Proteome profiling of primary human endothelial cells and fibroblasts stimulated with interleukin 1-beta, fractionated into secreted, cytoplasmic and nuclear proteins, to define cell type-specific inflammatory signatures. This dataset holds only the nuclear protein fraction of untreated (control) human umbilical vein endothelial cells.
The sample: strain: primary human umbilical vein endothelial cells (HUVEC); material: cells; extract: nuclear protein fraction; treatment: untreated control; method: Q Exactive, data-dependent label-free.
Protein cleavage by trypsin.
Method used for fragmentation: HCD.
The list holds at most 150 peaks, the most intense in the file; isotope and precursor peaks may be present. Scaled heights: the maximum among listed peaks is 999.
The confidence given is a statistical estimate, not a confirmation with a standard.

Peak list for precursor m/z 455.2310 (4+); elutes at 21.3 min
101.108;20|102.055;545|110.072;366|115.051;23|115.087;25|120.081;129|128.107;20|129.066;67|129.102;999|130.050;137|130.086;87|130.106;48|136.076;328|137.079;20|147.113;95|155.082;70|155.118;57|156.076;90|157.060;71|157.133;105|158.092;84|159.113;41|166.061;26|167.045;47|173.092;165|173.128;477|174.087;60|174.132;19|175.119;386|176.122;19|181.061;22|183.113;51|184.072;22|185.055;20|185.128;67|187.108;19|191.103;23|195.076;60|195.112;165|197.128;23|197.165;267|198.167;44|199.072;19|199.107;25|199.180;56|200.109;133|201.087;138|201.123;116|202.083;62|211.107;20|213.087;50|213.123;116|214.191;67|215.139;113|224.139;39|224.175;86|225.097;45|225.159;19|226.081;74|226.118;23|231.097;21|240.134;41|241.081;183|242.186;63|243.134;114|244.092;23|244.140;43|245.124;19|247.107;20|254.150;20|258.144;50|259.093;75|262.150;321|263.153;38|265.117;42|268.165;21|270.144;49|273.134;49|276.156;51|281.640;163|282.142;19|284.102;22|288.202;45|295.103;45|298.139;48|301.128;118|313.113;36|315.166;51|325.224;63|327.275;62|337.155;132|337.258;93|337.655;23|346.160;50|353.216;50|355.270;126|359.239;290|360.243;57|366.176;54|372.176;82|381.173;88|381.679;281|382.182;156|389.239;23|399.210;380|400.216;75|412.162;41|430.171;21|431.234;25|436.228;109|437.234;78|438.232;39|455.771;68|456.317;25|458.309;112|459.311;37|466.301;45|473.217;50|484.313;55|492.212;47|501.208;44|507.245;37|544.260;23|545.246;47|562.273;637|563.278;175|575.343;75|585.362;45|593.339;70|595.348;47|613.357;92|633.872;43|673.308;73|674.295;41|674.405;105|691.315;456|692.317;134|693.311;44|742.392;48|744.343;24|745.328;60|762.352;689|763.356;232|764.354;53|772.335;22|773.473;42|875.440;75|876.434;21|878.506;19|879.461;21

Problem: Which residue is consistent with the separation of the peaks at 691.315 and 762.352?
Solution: The gap amounts to 71.037; the matching residue is alanine (A) at residue mass 71.037.

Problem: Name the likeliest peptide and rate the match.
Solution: KILEEENSLAEYHSR
Estimated probability: 0.99

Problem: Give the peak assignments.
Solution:
175.119	y1
262.150	y2
399.210	y3
200.109	y3^2+
562.273	y4
281.640	y4^2+
691.315	y5
346.160	y5^2+
762.352	y6
381.679	y6^2+
875.440	y7
242.186	b2
355.270	b3
484.313	b4
613.357	b5
742.392	b6
158.092	y1-17
244.140	y2-18
245.124	y2-17
191.103	y3-18^2+
544.260	y4-18
545.246	y4-17
673.308	y5-18
674.295	y5-17
337.155	y5-18^2+
744.343	y6-18
745.328	y6-17
224.175	b2-18
225.159	b2-17
337.258	b3-18
466.301	b4-18
595.348	b5-18
101.108	a1
214.191	a2
327.275	a3
456.317	a4
585.362	a5
157.133	LA-28 internal
173.092	AE-28 internal
173.128	SL-28 internal
174.087	NS-28 internal
183.113	SL-18 internal
184.072	NS-18 internal
185.128	LA internal
201.087	AE internal
201.123	SL internal
202.083	NS internal
215.139	LE-28 internal
225.097	HS internal
226.081	EN-18 internal
231.097	EE-28 internal
241.081	EE-18 internal
243.134	LE internal
244.092	EN internal
259.093	EE internal
273.134	YH-28 internal
301.128	YH internal
315.166	NSL internal
372.176	LEE internal
412.162	EYH-18 internal
430.171	EYH internal
501.208	AEYH internal
102.055	imm E
110.072	imm H
136.076	imm Y
137.079	imm Y M+1
174.132	SL-28 internal M+1
176.122	y1 M+1
263.153	y2 M+1
282.142	y4^2+ M+1
337.655	y5-18^2+ M+1
382.182	y6^2+ M+1
400.216	y3 M+1
563.278	y4 M+1
692.317	y5 M+1
763.356	y6 M+1
764.354	y6 M+2